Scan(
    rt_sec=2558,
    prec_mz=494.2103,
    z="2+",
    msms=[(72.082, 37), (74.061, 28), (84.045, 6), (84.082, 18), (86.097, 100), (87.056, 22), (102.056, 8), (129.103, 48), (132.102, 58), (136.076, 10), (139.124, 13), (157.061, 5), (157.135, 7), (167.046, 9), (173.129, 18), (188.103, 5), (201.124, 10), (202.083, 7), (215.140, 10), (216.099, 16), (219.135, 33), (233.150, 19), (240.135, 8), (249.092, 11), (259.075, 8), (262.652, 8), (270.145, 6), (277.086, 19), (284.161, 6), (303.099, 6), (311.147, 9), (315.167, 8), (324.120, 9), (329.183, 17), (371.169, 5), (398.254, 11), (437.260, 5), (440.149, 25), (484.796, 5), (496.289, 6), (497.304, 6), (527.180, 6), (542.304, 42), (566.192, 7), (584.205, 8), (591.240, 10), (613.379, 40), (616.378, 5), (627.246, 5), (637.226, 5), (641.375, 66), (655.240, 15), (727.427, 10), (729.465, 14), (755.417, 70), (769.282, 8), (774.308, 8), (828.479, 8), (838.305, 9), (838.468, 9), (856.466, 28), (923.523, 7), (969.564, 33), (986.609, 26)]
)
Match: M[Oxidation]EYSGANSI
Match confidence: 0.99
PTMs: oxidation on M1 | Formula: C40H62N10O17S | Monoisotopic mass: 986.4015 Da | Backbone bonds with an ion: 7 of 8 | Stretches of unproven order: M1-E2
Assigned peaks:
84.045	immonium E-H2O
86.097	immonium L/I
87.056	immonium N
102.056	immonium E
132.102	y1
136.076	immonium Y
201.124	y2-H2O
216.099	internal SGA
219.135	y2
249.092	a2
259.075	b2-H2O
277.086	b2
315.167	y3-H2O
440.149	b3
527.180	b4
566.192	b5-H2O
584.205	b5
591.240	b6-CH4SO
627.246	a6
637.226	b6-H2O
655.240	b6
769.282	b7
838.305	b8-H2O

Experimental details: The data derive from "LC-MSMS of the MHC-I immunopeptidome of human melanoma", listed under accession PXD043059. The sample analysed here came from Homo sapiens. Experimental condition: extract: MHC class I immunoprecipitated peptides. These peptides were analyzed without prior protease digestion. The instrument in this experiment was orbitrap.